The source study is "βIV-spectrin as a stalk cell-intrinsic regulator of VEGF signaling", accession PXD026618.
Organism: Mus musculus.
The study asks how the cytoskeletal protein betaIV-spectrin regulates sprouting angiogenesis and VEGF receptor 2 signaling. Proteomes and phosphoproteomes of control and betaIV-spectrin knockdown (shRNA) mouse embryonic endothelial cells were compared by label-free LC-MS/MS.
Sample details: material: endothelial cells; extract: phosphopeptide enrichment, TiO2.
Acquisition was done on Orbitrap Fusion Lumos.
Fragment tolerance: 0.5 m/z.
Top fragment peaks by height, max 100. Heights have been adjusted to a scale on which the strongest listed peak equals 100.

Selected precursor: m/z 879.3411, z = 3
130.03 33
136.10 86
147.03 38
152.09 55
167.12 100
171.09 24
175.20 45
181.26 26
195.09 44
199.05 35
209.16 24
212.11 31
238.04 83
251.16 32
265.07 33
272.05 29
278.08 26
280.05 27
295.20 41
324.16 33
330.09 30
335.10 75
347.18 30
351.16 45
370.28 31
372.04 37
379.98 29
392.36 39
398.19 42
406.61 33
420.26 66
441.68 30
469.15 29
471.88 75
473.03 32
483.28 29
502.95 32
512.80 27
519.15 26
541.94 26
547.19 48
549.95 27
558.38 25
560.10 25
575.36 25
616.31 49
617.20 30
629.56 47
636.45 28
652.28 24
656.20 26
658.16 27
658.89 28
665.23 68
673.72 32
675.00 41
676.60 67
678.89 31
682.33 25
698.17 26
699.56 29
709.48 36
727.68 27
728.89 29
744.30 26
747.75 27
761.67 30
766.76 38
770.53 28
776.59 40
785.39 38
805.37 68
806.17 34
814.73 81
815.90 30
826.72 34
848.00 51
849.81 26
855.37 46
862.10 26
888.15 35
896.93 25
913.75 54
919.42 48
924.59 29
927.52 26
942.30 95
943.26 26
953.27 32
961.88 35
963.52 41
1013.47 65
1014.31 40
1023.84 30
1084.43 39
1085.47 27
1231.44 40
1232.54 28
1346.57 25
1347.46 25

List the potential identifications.
IS[Phospho]PAS[Phospho]PAGS[Phospho]PNADFAAHEESLGDR (0.99)

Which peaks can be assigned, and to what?
m/z 175.20: y1+
m/z 272.05: y2-H2O+
m/z 280.05: b3-H3PO4+
m/z 347.18: y3+
m/z 351.16: b4-H3PO4+
m/z 547.19: y5+
m/z 616.31: b5+ or y11++
m/z 673.72: y12++
m/z 709.48: y13++
m/z 727.68: b14-H3PO4++
m/z 766.76: y14++
m/z 805.37: y7+
m/z 814.73: y15++
m/z 848.00: b16++
m/z 942.30: y8+
m/z 943.26: y8+ M+1
m/z 1013.47: y9+
m/z 1014.31: y9+ M+1
m/z 1084.43: y10+
m/z 1085.47: y10+ M+1
m/z 1231.44: y11+ or b23++
m/z 1346.57: y12+
m/z 1347.46: y12+ M+1